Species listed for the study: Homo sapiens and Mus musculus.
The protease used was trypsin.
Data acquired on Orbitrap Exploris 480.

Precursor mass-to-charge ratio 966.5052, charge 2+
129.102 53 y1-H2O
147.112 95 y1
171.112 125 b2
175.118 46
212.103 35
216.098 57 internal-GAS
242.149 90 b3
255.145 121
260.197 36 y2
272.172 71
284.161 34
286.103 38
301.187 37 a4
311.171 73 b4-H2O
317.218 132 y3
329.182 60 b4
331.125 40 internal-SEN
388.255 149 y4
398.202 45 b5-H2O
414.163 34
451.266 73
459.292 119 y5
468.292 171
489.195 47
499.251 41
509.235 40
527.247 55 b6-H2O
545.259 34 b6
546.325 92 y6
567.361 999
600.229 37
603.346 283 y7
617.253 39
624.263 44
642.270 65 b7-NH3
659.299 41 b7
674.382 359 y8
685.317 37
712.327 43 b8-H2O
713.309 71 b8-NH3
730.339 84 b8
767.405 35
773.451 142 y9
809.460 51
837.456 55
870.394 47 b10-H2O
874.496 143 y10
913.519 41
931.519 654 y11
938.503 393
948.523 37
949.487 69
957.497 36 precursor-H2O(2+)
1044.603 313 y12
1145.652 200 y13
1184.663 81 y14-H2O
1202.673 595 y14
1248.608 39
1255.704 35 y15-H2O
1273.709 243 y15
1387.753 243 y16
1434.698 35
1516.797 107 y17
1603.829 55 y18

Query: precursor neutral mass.
By the relation M = (m/z − 1.00728) × 2, M is 1930.996 Da.

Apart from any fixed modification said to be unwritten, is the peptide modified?
None to report.

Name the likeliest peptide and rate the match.
LGASSENAGTLGTVAGSAAGLK
Estimated probability: 0.99

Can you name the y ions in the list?
y1, y2, y3, y4, y5, y6, y7, y8, y9, y10, y11, y12, y13, y14, y15, y16, y17 and y18.